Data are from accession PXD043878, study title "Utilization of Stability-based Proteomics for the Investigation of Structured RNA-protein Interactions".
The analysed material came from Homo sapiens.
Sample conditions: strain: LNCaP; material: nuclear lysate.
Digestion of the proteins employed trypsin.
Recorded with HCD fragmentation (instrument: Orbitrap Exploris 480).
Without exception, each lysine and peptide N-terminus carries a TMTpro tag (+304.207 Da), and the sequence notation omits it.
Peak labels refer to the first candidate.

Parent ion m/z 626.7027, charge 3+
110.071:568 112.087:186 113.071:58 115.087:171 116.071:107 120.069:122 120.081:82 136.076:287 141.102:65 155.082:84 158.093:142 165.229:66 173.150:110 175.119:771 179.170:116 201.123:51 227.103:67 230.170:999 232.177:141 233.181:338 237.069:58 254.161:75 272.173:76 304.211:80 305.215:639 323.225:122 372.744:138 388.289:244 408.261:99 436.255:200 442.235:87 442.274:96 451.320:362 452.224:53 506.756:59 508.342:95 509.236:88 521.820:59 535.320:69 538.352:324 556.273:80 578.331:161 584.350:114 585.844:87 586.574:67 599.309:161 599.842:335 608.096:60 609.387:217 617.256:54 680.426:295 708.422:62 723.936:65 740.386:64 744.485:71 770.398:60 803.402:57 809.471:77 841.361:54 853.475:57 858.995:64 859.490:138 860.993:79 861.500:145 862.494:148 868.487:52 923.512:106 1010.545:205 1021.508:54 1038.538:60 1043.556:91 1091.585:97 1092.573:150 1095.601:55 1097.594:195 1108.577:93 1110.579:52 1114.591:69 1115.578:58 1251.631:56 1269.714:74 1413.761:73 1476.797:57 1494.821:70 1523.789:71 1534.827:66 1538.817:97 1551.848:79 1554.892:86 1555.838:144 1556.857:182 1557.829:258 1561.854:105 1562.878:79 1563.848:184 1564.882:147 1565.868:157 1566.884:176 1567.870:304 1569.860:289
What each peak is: 451.320 is y(1) +K | 538.352 is y(2) +S | 609.387 is y(3) +A | 680.426 is y(4) +A | 809.471 is y(5) +E | 923.512 is y(6) +N | 1010.545 is y(7) +S | 436.255 is b(1) +M | 535.320 is b(4)^2 +KSN | 599.842 is b(5)^2 +E | 1269.714 is b(6) +A | 408.261 is a(1) | 305.215 is cleaved tag
Interpretation: MKSNEAASK (very high)
Modified residues: only the fixed ones | Elemental formula: C62[13C]21H143N15[15N]6O24S | Theoretical neutral mass: 1877.0862 Da | Precursor error: +0.0 ppm | Intensity explained: 21% | Cleavages seen: 8 of 8 | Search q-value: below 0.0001 | Neutral mass: 1877.086 Da